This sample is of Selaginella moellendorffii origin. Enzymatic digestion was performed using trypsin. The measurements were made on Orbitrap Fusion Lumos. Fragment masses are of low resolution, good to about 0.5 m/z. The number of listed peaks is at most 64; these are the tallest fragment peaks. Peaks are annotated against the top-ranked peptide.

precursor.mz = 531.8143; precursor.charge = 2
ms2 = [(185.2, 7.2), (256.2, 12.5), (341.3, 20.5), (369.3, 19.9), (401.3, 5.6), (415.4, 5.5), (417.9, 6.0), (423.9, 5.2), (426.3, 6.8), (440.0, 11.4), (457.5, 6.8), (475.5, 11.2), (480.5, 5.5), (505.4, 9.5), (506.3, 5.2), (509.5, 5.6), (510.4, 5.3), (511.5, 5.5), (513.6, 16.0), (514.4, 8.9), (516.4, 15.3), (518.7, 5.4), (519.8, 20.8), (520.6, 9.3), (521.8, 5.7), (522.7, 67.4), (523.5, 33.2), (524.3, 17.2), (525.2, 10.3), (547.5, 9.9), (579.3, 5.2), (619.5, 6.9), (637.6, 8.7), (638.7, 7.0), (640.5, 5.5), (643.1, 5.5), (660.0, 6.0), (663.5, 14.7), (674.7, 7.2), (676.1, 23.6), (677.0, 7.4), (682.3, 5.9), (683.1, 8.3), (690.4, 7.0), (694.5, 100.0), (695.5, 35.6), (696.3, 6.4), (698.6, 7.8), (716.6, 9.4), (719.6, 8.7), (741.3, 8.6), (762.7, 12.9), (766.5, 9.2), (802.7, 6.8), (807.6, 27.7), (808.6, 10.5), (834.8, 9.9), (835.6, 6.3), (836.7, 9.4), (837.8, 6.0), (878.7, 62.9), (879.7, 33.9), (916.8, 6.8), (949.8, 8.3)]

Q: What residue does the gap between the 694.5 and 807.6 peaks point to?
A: Gap 113.1: leucine or isoleucine (L/I), residue mass 113.1.

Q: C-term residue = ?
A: Lysine [K].

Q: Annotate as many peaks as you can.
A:
* 637.6 = y5
* 694.5 = y6 +G
* 807.6 = y7 +I
* 878.7 = y8 +A
* 440.0 = y8++
* 949.8 = y9 +A
* 475.5 = y9++
* 185.2 = b2 +LA
* 256.2 = b3 +A
* 369.3 = b4 +I
* 426.3 = b5 +G
* 916.8 = b9
* 619.5 = y5-H2O
* 509.5 = b6-H2O
* 341.3 = a4
* 522.7 = p-H2O++
* 695.5 = y6 isotope
* 808.6 = y7 isotope
* 879.7 = y8 isotope

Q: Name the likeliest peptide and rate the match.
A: {"LAAIGTFLEK": "99%"}

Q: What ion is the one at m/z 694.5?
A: m/z: 694.5 | Ion: y6 | Description: the last 6 residues (GTFLEK), charge 1+

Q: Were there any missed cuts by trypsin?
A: Missed sites: 0.